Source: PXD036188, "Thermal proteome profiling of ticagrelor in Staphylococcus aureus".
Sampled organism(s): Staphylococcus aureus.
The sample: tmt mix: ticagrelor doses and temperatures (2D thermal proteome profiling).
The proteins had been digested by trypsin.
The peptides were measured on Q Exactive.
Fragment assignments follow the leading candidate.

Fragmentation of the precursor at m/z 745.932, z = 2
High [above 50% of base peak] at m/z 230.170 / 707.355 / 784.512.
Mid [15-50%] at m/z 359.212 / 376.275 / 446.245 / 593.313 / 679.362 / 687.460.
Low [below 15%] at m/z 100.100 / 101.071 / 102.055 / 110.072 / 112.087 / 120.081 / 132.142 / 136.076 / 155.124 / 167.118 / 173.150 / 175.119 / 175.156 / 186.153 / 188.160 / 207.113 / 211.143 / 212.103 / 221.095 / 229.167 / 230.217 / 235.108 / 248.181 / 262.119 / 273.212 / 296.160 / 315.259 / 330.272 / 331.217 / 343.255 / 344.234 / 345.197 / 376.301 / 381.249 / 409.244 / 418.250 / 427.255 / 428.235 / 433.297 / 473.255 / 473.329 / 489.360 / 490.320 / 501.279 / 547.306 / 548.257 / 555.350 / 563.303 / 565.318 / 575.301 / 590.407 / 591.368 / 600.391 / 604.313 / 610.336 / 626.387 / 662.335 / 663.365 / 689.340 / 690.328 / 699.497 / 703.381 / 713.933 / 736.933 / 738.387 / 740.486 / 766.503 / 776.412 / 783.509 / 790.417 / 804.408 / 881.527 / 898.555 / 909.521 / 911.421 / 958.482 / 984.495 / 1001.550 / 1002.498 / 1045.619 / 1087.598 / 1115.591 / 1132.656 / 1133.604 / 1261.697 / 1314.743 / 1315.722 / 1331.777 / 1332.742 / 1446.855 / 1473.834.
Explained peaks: E immonium = 102.055, F immonium = 120.081, internal SF-CO = 207.113, internal NP = 212.103, whole tag = 230.170, internal SF = 235.108, internal FN = 262.119, internal PPT = 296.160, a1 = 331.217, y4++ = 344.234, b1 = 359.212, y1 = 376.275, internal PPTL = 409.244, a2 = 418.250, b2-H2O = 428.235, b2 = 446.245, y2 = 489.360, a3 = 565.318, b3-H2O = 575.301, y3 = 590.407, b3 = 593.313, a4 = 679.362, y4 = 687.460, b4-H2O = 689.340, b4-NH3 = 690.328, b4 = 707.355, parent-H2O++ = 736.933, y5-H2O = 766.503, a5 = 776.412, y5 = 784.512, b5 = 804.408, y6-NH3 = 881.527, y6 = 898.555, b7-H2O = 984.495, y7 = 1045.619, a8 = 1087.598, b8 = 1115.591, y8 = 1132.656
Match: [+229.1629]-ESFNPPTLK[+229.1629] (99%)
PTMs: a TMT 6/10/11-plex tag on the N-terminus and a TMT 6/10/11-plex tag on K9 | Chemical formula: C63[13C]8H113N13[15N]2O19 | Share of listed intensity explained: 77% | Backbone bonds with an ion: 8 of 8 | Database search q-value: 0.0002 | Protein match: Thymidylate synthase (thyA, P67046) | Taxon: Staphylococcus aureus | Neutral mass: 1489.849 Da | Residues the ladder does not order: none